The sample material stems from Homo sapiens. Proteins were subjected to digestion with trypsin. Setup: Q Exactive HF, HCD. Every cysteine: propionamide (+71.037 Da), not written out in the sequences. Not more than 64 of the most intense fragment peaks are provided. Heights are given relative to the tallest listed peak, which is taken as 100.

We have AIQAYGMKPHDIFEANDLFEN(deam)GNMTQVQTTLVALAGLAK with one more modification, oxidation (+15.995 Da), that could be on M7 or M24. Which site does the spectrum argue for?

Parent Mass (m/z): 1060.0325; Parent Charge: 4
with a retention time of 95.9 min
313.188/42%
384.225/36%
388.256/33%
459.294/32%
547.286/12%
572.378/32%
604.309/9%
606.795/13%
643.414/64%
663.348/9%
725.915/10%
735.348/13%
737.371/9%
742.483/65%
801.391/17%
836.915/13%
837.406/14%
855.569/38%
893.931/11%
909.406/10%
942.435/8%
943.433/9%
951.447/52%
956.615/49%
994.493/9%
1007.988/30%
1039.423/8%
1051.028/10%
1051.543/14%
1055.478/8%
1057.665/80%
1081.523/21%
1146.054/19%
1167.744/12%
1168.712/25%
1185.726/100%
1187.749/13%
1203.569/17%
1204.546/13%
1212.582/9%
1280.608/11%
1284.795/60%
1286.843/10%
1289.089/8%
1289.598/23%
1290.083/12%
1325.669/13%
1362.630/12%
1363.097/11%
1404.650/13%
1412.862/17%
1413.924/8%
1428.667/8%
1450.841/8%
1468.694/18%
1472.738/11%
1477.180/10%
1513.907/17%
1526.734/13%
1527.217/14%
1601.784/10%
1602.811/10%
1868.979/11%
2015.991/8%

It is M24, and not M7, that fits b17^2 at 951.447, b18^2 at 1007.988 and b19^2 at 1081.523. With the modification at M24, the peptide reads AIQAYGMKPHDIFEANDLFEN(deam)GNM(ox)TQVQTTLVALAGLAK.

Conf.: highly likely
Could also be: AIQAYGMKPHDIFEANDLFENGN(deam)M(ox)TQVQTTLVALAGLAK (less likely)
Fragment annotation (top candidate):
y12: 1185.73
y11: 1057.67
y8: 742.48
y7: 643.41
y13: 1284.80
b17^2: 951.45
y10: 956.62
b3: 313.19
y9: 855.57
b4: 384.23
y4: 388.26
y6: 572.38
y5: 459.29
b18^2: 1007.99
y12-NH3: 1168.71
b23^2 M+1: 1289.60
b19^2: 1081.52
b20^2: 1146.05
b21^2: 1203.57
b14^2: 801.39
y14: 1412.86
y15: 1513.91
b7: 735.35
b15^2: 836.92
b12: 1325.67
b11^2: 606.80
b5: 547.29
b16^2: 893.93
b13: 1472.74
b14: 1601.78
b26^2: 1477.18
b6: 604.31
b12^2: 663.35
b11: 1212.58
b25^3: 942.44
b23^2: 1289.09